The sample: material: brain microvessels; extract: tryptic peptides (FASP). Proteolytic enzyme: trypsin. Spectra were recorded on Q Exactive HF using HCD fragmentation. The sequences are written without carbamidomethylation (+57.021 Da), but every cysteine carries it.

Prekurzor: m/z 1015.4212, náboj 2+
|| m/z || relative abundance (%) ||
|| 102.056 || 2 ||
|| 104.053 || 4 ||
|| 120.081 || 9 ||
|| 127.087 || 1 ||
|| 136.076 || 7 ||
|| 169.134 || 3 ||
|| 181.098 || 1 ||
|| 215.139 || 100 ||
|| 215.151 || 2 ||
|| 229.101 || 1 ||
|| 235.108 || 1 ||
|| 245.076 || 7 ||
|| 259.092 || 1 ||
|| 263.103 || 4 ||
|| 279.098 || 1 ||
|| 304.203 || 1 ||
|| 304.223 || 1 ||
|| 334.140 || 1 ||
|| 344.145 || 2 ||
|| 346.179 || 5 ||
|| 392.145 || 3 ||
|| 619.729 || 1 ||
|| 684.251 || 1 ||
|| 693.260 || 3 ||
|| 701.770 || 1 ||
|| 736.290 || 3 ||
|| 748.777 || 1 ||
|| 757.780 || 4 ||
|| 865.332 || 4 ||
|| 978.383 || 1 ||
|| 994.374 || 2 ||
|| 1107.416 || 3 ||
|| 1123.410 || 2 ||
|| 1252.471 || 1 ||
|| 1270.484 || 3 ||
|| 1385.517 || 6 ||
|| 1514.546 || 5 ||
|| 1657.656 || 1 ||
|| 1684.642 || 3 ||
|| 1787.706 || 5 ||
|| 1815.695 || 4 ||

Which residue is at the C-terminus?
V (valine).

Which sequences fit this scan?
FDEEEGRDEYDEVAMPV, 0.99

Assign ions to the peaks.
immonium E: 102.056
immonium M: 104.053
immonium F: 120.081
immonium Y: 136.076
y2: 215.139
internal-MP: 229.101
a2: 235.108
internal-DE: 245.076
internal-EE: 259.092
b2: 263.103
internal-YD: 279.098
internal-DEV: 344.145
y3: 346.179
b3: 392.145
b11-H2O++: 684.251
b11++: 693.260
b12-H2O++: 748.777
b12++: 757.780
b8: 978.383
b9: 1107.416
b10-H2O: 1252.471
b10: 1270.484
b11: 1385.517
b12: 1514.546
b14: 1684.642
a15: 1787.706
b15: 1815.695

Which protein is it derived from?
Band 3 anion transport protein (SLC4A1, P02730), residues 895 to 911.